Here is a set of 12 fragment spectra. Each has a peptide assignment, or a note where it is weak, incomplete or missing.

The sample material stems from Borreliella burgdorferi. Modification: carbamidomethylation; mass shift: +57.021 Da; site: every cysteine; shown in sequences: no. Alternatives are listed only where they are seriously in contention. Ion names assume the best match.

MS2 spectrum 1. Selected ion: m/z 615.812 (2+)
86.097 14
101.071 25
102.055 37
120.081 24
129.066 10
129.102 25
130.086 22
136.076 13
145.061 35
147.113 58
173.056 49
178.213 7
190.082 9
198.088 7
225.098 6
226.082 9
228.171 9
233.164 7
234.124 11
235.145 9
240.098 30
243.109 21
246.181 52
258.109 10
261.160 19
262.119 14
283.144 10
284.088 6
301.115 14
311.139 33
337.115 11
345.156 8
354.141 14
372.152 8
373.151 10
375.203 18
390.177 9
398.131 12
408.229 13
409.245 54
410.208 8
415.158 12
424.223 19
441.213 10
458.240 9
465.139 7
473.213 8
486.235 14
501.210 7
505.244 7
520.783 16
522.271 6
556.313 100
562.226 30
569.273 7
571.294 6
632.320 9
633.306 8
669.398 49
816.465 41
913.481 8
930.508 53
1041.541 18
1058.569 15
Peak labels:
* 147.11 = y1
* 246.18 = y2
* 409.25 = y3
* 556.31 = y4
* 669.40 = y5
* 816.47 = y6
* 930.51 = y7
* 129.10 = y1-H2O
* 130.09 = y1-NH3
* 228.17 = y2-H2O
* 913.48 = y7-NH3
* 233.16 = internal FI-CO
* 234.12 = internal NF-CO
* 261.16 = internal FI
* 262.12 = internal NF
* 283.14 = internal FY-CO
* 311.14 = internal FY
* 375.20 = internal NFI
* 408.23 = internal FIF
* 410.21 = internal FYV
* 424.22 = internal IFY
* 522.27 = internal NFIF
* 571.29 = internal FIFY
* 86.10 = Imm-L/I
* 102.06 = Imm-E
* 120.08 = Imm-F
* 136.08 = Imm-Y
Candidates: {"(+42.01)-EQ(+0.98)NFIFYVK": 0.45, "(+42.01)-EQNFIFYVK with an M+1 precursor": 0.45}
Precursor neutral mass: 1229.609 Da

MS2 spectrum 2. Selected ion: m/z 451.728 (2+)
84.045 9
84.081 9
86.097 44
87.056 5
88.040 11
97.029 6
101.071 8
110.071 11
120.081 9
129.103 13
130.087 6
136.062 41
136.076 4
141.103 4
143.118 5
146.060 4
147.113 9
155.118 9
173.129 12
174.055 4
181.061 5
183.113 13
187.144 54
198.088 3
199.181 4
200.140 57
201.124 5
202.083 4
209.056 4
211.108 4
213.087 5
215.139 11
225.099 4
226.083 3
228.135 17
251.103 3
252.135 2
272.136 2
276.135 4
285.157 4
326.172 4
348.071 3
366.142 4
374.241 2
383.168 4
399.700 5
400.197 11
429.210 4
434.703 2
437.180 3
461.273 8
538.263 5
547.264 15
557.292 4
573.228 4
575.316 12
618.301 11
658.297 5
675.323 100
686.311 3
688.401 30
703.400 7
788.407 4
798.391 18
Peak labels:
* 147.11 = y1
* 252.14 = y4++
* 618.30 = y5
* 675.32 = y6
* 228.14 = b2
* 285.16 = b3
* 400.20 = b4
* 129.10 = y1-H2O
* 130.09 = y1-NH3
* 658.30 = y6-NH3
* 211.11 = b2-NH3
* 383.17 = b4-NH3
* 101.07 = a1
* 200.14 = a2
* 84.05 = Imm-Q-NH3
* 84.08 = Imm-K-NH3
* 86.10 = Imm-L/I
Candidates: {"QVGN(+0.98)N(+0.98)LQK": 0.50, "QVGN(+0.98)NLQ(+0.98)K": 0.20, "QVGNN(+0.98)LQ(+0.98)K": 0.20}
Precursor neutral mass: 901.441 Da

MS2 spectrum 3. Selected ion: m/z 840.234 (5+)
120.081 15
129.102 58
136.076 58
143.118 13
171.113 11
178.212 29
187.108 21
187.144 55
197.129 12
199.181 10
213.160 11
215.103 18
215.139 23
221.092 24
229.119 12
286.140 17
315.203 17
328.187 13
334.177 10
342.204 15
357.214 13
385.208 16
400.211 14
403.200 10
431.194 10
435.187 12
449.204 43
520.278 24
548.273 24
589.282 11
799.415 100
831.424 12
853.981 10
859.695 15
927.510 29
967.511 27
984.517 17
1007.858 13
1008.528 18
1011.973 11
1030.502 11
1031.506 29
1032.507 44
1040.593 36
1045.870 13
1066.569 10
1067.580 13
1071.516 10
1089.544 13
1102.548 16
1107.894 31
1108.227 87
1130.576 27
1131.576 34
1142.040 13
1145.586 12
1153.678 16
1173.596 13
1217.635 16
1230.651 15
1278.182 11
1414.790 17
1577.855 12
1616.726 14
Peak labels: nothing assigned
Candidates: unidentified
Precursor neutral mass: 4196.134 Da

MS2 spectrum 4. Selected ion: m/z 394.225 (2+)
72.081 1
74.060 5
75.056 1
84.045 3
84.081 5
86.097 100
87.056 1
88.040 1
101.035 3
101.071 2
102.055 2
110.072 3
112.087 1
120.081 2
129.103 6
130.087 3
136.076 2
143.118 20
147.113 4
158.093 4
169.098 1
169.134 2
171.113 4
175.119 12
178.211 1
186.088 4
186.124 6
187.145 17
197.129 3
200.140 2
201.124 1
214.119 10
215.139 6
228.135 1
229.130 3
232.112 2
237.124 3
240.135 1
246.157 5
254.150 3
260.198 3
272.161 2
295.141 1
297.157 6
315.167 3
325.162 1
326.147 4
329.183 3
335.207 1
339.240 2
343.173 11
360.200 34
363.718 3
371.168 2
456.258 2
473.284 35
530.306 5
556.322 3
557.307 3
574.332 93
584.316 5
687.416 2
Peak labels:
* 175.12 = y1
* 246.16 = y2
* 360.20 = y3
* 473.28 = y4
* 574.33 = y5
* 687.42 = y6
* 158.09 = y1-NH3
* 229.13 = y2-NH3
* 343.17 = y3-NH3
* 456.26 = y4-NH3
* 556.32 = y5-H2O
* 557.31 = y5-NH3
* 335.21 = y6-H2O++
* 186.09 = internal NA
* 187.15 = internal IT-CO
* 197.13 = internal IT-H2O
* 200.14 = internal IN-CO
* 215.14 = internal IT
* 228.14 = internal IN
* 329.18 = internal TIN
* 74.06 = Imm-T
* 86.10 = Imm-L/I
* 87.06 = Imm-N
* 112.09 = Imm-R-NH3
Candidates: {"(+42.01)-GITINAR with an M+1 precursor": 0.90}
PTMs: acetylation on the N-terminus; Formula: C33H59N11O11; Matched intensity: 73%; Precursor neutral mass: 786.435 Da (M+1 peak)

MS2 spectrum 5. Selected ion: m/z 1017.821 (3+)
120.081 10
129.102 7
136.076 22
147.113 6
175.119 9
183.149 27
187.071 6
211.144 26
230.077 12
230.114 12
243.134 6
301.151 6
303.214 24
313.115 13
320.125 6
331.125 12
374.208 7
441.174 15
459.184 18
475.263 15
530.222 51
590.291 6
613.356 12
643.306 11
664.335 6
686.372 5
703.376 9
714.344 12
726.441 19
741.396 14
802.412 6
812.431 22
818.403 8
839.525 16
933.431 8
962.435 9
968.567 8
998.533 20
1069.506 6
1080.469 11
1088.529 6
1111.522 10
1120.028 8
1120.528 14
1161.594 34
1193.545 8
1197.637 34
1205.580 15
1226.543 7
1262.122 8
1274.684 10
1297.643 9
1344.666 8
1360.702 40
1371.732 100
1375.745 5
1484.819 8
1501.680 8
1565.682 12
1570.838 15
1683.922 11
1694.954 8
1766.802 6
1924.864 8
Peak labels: nothing assigned
Candidates: unassigned
Precursor neutral mass: 3050.441 Da

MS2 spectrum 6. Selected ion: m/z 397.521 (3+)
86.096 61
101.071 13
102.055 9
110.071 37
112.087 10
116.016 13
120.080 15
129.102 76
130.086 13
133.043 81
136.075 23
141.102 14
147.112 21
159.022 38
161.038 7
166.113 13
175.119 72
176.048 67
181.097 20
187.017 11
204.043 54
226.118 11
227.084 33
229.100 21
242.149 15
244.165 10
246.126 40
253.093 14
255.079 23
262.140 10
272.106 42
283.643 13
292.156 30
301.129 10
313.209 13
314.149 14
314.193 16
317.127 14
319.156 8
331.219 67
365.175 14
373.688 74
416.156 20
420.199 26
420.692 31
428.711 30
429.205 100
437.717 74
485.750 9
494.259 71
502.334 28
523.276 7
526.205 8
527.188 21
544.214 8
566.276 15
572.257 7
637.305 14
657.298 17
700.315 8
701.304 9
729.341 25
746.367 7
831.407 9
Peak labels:
* 175.12 = y1
* 331.22 = y2
* 166.11 = y2++
* 292.16 = y4++
* 746.37 = y5
* 373.69 = y5++
* 437.72 = y6++
* 494.26 = y7++
* 313.21 = y2-H2O
* 314.19 = y2-NH3
* 566.28 = y4-NH3
* 283.64 = y4-NH3++
* 729.34 = y5-NH3
* 365.18 = y5-NH3++
* 428.71 = y6-H2O++
* 485.75 = y7-NH3++
* 242.15 = internal IQ
* 253.09 = internal HD
* 301.13 = internal YH
* 416.16 = internal YHD
* 544.21 = internal QYHD
* 572.26 = internal YHDR
* 86.10 = Imm-L/I
* 101.07 = Imm-Q
* 110.07 = Imm-H
* 112.09 = Imm-R-NH3
* 133.04 = Imm-C(cam)
* 136.08 = Imm-Y
Candidates: {"(+42.01)-CIQYHDRR with an M+1 precursor": 0.90}
PTMs: acetylation on the N-terminus; Formula: C49H76N18O15S; Matched intensity: 49%; Precursor neutral mass: 1189.541 Da (M+1 peak)

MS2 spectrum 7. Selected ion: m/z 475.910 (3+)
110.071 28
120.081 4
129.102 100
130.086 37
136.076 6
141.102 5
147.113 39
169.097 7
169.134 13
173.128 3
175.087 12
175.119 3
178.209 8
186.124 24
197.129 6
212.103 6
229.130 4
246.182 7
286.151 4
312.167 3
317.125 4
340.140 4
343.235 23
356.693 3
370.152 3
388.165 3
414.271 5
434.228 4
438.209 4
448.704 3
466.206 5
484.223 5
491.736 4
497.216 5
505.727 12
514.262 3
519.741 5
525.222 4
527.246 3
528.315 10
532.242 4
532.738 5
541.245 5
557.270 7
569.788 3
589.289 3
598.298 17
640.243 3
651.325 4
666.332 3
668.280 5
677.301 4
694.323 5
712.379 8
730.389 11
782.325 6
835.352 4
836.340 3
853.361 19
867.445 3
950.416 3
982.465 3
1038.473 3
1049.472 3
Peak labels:
* 147.11 = y1
* 246.18 = y2
* 343.24 = y3
* 414.27 = y4
* 528.32 = y5
* 730.39 = y6
* 867.45 = y7
* 434.23 = y7++
* 569.79 = y10++
* 598.30 = y11++
* 129.10 = y1-H2O
* 130.09 = y1-NH3
* 388.17 = internal W(+15.99)NA
* 525.22 = internal HW(+15.99)NA
* 110.07 = Imm-H
Candidates: {"(+42.01)-GKGGVDHW(+15.99)NAPVK with an M+3 precursor": 0.99}
PTMs: acetylation on the N-terminus and oxidation on W8; Formula: C63H95N19O19; Matched intensity: 52%; Precursor neutral mass: 1424.708 Da (M+3 peak)

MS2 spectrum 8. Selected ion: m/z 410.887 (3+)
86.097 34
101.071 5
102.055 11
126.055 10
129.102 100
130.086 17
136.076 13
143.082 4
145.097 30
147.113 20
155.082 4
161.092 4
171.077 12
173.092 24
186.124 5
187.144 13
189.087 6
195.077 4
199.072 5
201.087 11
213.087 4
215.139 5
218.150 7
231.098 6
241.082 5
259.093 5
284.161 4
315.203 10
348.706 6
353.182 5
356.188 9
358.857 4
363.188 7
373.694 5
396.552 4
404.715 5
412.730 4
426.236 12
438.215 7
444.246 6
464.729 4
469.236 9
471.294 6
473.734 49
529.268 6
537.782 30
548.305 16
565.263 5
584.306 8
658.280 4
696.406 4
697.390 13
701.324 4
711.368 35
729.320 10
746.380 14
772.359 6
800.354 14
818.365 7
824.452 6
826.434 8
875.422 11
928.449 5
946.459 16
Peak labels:
* 147.11 = y1
* 218.15 = y2
* 145.10 = y3++
* 746.38 = y7
* 373.69 = y7++
* 875.42 = y8
* 438.22 = y8++
* 946.46 = y9
* 473.73 = y9++
* 537.78 = y10++
* 358.86 = y10+++
* 129.10 = y1-H2O
* 130.09 = y1-NH3
* 928.45 = y9-H2O
* 464.73 = y9-H2O++
* 529.27 = y10-NH3++
* 86.10 = Imm-L/I
* 102.06 = Imm-E
Candidates: {"(+42.01)-IKAEGDREAAK with an M+1 precursor": 0.99}
PTMs: acetylation on the N-terminus; Formula: C51H88N16O19; Matched intensity: 50%; Precursor neutral mass: 1229.639 Da (M+1 peak)

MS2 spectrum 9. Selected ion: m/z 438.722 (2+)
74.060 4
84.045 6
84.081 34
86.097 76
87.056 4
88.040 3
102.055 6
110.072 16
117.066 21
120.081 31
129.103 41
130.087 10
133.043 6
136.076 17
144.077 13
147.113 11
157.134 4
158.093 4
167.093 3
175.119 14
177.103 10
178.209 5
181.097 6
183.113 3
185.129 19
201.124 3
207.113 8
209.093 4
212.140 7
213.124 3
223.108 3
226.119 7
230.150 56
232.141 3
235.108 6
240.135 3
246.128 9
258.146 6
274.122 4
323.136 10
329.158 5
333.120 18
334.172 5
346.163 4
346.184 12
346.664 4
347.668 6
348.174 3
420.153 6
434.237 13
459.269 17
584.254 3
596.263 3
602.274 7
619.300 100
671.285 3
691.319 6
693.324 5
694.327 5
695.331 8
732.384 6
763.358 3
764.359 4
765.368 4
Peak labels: nothing assigned
Candidates: not identified
Precursor neutral mass: 875.429 Da

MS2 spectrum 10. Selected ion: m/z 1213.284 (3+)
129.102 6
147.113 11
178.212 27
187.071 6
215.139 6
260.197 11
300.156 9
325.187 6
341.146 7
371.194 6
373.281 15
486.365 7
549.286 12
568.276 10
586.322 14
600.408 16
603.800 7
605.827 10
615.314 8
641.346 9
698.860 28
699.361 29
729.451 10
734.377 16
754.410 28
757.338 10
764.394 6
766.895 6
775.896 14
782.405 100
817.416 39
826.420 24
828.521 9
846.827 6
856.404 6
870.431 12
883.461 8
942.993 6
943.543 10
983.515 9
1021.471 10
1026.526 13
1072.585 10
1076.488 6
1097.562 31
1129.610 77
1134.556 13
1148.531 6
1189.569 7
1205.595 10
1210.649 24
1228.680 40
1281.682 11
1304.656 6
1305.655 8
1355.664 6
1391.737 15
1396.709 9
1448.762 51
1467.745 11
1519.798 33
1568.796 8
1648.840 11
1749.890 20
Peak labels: nothing assigned
Candidates: unknown
Precursor neutral mass: 3636.830 Da

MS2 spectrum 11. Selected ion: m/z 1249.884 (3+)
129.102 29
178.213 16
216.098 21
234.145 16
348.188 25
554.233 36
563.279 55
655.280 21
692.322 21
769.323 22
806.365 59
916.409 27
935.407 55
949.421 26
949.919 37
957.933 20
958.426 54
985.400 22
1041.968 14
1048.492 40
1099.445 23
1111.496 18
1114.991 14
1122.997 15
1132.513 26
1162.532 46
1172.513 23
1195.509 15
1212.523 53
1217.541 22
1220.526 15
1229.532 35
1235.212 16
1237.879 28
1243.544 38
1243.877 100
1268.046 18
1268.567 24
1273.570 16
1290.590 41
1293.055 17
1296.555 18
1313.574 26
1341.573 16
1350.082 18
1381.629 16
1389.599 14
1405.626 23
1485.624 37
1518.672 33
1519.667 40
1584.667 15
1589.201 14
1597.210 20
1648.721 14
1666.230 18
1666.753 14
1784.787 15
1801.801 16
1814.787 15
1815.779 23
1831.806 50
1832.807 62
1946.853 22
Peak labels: nothing assigned
Candidates: unassigned
Precursor neutral mass: 3746.630 Da

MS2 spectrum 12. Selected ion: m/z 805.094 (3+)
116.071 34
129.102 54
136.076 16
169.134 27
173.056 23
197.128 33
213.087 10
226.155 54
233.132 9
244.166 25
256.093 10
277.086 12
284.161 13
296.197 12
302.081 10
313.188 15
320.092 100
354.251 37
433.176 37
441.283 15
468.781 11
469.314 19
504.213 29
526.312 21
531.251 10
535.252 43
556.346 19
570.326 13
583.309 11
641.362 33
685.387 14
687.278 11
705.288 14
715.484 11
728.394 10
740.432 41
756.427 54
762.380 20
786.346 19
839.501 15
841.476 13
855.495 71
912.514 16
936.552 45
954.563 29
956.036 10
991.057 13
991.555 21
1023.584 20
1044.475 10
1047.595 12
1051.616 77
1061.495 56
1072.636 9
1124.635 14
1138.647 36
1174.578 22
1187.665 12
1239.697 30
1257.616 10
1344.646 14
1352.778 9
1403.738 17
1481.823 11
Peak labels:
* 116.07 = y1
* 244.17 = y2
* 469.31 = y4
* 556.35 = y5
* 685.39 = y6
* 756.43 = y7
* 855.50 = y8
* 954.56 = y9
* 1051.62 = y10
* 526.31 = y10++
* 1138.65 = y11
* 1239.70 = y12
* 1352.78 = y13
* 1481.82 = y14
* 956.04 = y18++
* 991.56 = y19++
* 1174.58 = b10
* 226.16 = y2-H2O
* 354.25 = y3-H2O
* 936.55 = y9-H2O
* 468.78 = y9-H2O++
* 1257.62 = b11-H2O
* 1344.65 = b12-H2O
* 169.13 = internal PV-CO
* 197.13 = internal PV
* 284.16 = internal SPV
* 296.20 = internal PVV
* 313.19 = internal SPK
* 441.28 = internal SPKK
* 583.31 = internal PVVAES
Candidates: {"(+42.01)-EM(+15.99)LAN(+0.98)SVKELTSPVVAESPKKP": 0.95}
PTMs: acetylation on the N-terminus, oxidation on M2 and deamidation on N5; Formula: C105H177N25O37S; Matched intensity: 52%; Precursor neutral mass: 2412.260 Da